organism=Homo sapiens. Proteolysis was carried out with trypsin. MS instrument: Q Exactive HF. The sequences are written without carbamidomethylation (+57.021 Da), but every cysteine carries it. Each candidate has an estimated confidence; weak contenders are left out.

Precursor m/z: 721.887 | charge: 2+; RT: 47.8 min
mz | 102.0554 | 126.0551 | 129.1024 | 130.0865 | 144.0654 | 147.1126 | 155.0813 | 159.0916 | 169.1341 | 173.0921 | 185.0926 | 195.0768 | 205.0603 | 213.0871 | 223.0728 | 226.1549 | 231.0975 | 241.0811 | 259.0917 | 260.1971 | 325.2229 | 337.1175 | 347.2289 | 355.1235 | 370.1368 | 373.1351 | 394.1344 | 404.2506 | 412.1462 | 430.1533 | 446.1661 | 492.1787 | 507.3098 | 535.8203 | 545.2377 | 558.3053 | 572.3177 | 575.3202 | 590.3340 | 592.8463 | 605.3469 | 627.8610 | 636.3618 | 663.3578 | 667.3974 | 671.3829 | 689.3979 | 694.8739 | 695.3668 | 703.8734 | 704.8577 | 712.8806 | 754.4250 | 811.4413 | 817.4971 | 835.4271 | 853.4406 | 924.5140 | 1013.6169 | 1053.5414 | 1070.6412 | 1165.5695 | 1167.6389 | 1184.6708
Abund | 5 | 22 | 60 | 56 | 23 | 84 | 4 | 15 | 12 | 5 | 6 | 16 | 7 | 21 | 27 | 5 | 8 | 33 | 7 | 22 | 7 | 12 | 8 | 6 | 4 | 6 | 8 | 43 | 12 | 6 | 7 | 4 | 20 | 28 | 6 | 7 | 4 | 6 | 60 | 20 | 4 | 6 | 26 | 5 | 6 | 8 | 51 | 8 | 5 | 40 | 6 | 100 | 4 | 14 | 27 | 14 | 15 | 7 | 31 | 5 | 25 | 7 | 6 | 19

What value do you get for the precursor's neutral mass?
1441.759 Da, obtained as 2 × (m/z − 1.00728).

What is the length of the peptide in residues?
A total of 13 residues.

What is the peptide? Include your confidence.
[Acetyl]-ESNGPVKVWGSIK
Probability: 85%

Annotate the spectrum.
ion	m/z
E immonium	102.0554
y1-H2O	129.1024
y1-NH3	130.0865
a1	144.0654
y1	147.1126
int(GP)	155.0813
W immonium	159.0916
a2	231.0975
b2-H2O	241.0811
b2	259.0917
y2	260.1971
int(PVK)	325.2229
y3	347.2289
b3-H2O	355.1235
b3	373.1351
y4	404.2506
b4-H2O	412.1462
b4	430.1533
y9(2+)	507.3098
y10(2+)	535.8203
y5-H2O	572.3177
y5	590.3340
y11(2+)	592.8463
y12(2+)	636.3618
int(PVKVWG)	667.3974
y6-H2O	671.3829
y6	689.3979
precursor-H2O(2+)	712.8806
y7	817.4971
b8-H2O	835.4271
b8	853.4406
y9	1013.6169
y10	1070.6412
b11-H2O	1165.5695
y11-NH3	1167.6389
y11	1184.6708

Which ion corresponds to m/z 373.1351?
m/z 373.1351 represents b3, namely the first 3 residues (ESN), charge 1+.

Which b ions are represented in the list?
b2, b3, b4 and b8.

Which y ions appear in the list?
y1, y2, y3, y4, y5, y6, y7, y9, y10, y11 and y12.

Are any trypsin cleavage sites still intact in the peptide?
1 missed: after K7.